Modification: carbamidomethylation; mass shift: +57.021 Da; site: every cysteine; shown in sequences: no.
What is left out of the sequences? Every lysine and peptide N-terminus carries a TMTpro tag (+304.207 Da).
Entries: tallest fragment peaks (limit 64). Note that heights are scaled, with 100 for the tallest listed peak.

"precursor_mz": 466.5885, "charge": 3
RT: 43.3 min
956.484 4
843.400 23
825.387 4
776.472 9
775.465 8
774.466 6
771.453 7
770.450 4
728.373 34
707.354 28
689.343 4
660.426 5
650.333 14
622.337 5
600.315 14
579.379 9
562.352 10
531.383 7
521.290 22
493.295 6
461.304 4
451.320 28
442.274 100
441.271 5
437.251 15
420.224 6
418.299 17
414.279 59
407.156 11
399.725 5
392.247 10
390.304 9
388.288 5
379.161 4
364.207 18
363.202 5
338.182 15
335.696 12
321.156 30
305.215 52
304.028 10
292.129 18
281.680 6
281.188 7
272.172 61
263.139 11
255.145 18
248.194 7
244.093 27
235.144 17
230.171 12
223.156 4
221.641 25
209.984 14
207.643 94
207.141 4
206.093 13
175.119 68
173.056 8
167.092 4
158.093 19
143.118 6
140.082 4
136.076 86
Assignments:
ion	m/z
y1	175.12
y2	338.18
y3	437.25
y4	600.32
y6	728.37
y7	843.40
y8	956.48
b1	442.27
b1^2+	221.64
b3^2+	335.70
b4^2+	364.21
b5^2+	399.73
y1-NH3	158.09
y2-NH3	321.16
y3-NH3	420.22
y7-H2O	825.39
a1	414.28
internal DG	173.06
internal YV-CO	235.14
internal DGA	244.09
internal YV	263.14
internal GAY	292.13
internal DGAY	407.16
imm Y	136.08
whole tag	305.22
Putative peptide: HIDGAYVYR - 0.99
Mods: only the fixed ones | Chemical formula: C58[13C]7H97N15[15N]2O17 | Bond coverage: 8 of 8 | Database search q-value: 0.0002

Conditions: Material from Rattus norvegicus was analysed. The sample: strain: Wistar (RjHan:WI), male; material: liver; fraction: 1. Enzyme used for proteolysis: trypsin. Which instrument and fragmentation? Q Exactive HF and HCD.